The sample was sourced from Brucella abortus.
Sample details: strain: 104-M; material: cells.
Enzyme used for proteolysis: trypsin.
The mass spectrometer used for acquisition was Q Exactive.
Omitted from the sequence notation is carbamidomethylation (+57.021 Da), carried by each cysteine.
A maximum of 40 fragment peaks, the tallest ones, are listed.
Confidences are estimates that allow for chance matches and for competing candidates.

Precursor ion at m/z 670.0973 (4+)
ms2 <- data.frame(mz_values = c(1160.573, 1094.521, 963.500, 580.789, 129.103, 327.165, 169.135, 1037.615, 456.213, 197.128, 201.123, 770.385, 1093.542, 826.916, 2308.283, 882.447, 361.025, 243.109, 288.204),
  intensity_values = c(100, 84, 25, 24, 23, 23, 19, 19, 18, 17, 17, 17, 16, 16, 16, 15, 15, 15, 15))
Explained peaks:
288.204,y2
1160.573,y9
580.789,y9++
770.385,y12++
826.916,y13++
882.447,y14-NH3++
456.213,b5-H2O
169.135,int. PV-CO
197.128,int. PV
201.123,int. VT
243.109,int. NQ
Candidate: ESGVTPVLNQIELHPQFQQDELR
Probability: 60%